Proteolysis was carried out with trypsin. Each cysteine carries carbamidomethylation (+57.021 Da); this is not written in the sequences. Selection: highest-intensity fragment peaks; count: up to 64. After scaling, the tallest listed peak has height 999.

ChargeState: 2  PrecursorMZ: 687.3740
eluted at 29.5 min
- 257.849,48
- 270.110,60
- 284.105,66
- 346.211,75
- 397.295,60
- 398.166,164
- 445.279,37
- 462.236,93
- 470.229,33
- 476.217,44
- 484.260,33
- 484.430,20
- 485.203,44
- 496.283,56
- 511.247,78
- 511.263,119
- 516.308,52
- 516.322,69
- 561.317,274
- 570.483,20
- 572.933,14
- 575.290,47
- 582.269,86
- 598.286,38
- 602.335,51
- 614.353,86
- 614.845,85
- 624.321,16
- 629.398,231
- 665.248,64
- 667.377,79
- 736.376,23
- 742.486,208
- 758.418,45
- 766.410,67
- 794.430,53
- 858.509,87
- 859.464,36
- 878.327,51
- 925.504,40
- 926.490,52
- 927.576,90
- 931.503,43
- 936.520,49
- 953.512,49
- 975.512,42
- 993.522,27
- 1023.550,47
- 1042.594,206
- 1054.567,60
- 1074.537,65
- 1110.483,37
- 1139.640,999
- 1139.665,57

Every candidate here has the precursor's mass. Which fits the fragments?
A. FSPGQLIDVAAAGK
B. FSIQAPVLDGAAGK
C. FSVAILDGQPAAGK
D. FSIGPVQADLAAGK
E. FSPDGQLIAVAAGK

(E)
The number of matched b and y ions is 4 for A, 2 for B, 3 for C, 2 for D and 8 for E.

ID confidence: 99%
Explained peaks: 346.211 -> y(4)+, 445.279 -> y(5)+, 516.308 -> y(6)+, 629.398 -> y(7)+, 742.486 -> y(8)+, 927.576 -> y(10)+, 1042.594 -> y(11)+, 1139.640 -> y(12)+, 561.317 -> y(12)-H2O++, 270.110 -> int. PDG, 398.166 -> int. PDGQ